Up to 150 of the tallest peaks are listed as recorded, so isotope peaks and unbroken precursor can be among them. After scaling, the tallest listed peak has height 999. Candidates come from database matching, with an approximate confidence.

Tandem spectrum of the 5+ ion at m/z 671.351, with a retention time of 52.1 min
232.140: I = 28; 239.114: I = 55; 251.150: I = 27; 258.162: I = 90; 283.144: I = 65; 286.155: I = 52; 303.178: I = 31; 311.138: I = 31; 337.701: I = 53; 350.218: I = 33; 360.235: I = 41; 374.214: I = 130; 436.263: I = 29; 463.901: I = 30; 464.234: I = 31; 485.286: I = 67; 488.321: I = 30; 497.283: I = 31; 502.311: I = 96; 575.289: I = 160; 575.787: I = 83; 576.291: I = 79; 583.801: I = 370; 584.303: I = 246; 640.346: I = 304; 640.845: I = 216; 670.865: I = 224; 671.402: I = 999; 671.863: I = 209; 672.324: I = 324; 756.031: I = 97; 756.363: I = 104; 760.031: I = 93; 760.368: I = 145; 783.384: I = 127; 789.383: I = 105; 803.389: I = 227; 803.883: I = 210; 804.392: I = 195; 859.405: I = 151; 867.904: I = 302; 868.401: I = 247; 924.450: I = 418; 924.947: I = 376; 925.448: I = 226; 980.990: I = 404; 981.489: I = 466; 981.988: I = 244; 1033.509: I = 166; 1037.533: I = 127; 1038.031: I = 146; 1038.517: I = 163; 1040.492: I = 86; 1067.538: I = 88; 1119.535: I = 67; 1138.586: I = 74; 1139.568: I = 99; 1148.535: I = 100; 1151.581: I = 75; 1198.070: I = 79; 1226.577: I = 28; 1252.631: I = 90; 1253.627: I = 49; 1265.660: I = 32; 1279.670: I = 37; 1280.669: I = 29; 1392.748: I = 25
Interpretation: KFVIHPESNNLIIIETDHNAYTEATKAQR [0.99]
Chemical formula: C148H234N42O47 | Intensity explained: 58% | Backbone bonds with an ion: 15 of 28 | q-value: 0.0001 | Neutral mass: 3351.719 Da
Explained peaks: internal-IH = 251.150 | b2-H2O = 258.162 | y2-NH3 = 286.155 | y2 = 303.178 | y6^2+ = 337.701 | internal-VIH = 350.218 | y3 = 374.214 | y12^3+ = 463.901 | y12^3+ isotope = 464.234 | y4-NH3 = 485.286 | b4 = 488.321 | y4 = 502.311 | b10-NH3^2+ = 575.289 | b10-NH3^2+ isotope = 575.787 | b10-NH3^2+ 2nd isotope = 576.291 | b10^2+ = 583.801 | b10^2+ isotope = 584.303 | b11^2+ = 640.346 | b11^2+ isotope = 640.845 | y14^2+ = 803.389 | y15^2+ = 867.904 | y15^2+ isotope = 868.401 | y16^2+ = 924.450 | y16^2+ isotope = 924.947 | y16^2+ 2nd isotope = 925.448 | y17^2+ = 980.990 | y17^2+ isotope = 981.489 | y17^2+ 2nd isotope = 981.988 | y18^2+ = 1037.533 | y18^2+ isotope = 1038.031 | y9 = 1067.538 | y10 = 1138.586 | y11 = 1252.631 | y11 isotope = 1253.627 | b11 = 1279.670 | b11 isotope = 1280.669 | b12 = 1392.748

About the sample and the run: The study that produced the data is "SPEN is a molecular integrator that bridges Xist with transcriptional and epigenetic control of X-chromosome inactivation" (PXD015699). The sample was obtained from Mus musculus. Sample conditions: material: nuclear extract; extract: GFP-trap immunoprecipitate. Peptides were produced with trypsin as the protease. The mass spectrometer used was Q Exactive HF-X, with HCD as the fragmentation method.